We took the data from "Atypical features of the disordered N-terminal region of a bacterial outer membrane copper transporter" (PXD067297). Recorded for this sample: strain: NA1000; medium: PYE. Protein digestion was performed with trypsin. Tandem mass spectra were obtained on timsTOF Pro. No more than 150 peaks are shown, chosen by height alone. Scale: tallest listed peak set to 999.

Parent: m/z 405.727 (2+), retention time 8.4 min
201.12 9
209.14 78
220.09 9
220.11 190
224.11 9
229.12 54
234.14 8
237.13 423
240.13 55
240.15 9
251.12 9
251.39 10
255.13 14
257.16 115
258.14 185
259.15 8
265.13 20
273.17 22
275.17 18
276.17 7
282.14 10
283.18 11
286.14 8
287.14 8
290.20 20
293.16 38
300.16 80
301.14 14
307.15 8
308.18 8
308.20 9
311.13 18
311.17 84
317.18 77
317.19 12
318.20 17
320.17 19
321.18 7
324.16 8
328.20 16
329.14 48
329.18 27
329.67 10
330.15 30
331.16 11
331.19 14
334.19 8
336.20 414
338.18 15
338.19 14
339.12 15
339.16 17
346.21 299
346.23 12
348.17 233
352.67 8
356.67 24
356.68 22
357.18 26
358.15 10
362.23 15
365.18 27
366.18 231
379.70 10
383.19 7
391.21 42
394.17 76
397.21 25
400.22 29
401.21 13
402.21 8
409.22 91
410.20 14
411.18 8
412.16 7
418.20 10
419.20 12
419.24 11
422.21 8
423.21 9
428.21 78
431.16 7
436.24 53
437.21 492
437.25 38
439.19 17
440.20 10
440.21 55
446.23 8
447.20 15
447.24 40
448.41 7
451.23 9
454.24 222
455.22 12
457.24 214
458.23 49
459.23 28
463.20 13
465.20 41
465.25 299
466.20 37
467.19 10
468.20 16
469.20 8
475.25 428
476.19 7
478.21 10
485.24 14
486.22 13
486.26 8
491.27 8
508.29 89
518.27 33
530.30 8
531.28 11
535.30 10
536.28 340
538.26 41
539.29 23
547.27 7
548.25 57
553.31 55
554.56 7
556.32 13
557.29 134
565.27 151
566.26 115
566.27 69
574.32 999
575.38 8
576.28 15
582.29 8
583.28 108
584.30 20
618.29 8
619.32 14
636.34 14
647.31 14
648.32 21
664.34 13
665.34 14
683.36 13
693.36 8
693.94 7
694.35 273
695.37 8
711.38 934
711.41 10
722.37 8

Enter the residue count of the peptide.
7 residues.

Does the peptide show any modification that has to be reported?
No modifications to list.

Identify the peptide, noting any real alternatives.
#1 VHVEAQK, high

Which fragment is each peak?
int VE-CO 201.12; a2 209.14; int VE 229.12; b2 237.13; y2-H2O 257.16; y2-NH3 258.14; y2 275.17; y2 M+1 276.17; int VEA-H2O 282.14; int VEA 300.16; int EAQ-H2O 311.13; y3-H2O 328.20; int EAQ 329.14; y3-NH3 329.18; b3 336.20; y3 346.21; int HVE-H2O 348.17; int HVE 366.18; parent-NH3^2 397.21; int VEAQ 428.21; int HVEA 437.21; a4 437.25; b4-H2O 447.24; y4-H2O 457.24; y4-NH3 458.23; y4-NH3 M+1 459.23; b4 465.25; y4 475.25; a5 508.29; b5-H2O 518.27; b5 536.28; y5-NH3 557.29; y5 574.32; b6 664.34; y6-NH3 694.35; y6 711.38

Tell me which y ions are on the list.
y2, y3, y4, y5 and y6.

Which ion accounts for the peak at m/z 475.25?
The ion y4 gives the peak at m/z 475.25; it corresponds to the last 4 residues (EAQK), charge 1+.

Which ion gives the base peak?
The annotation at m/z 574.32 is y5, which stands for the last 5 residues (VEAQK), charge 1+.

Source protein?
4-hydroxy-3-methylbut-2-enyl diphosphate reductase (ispH, Q9A345), residues 112 to 118.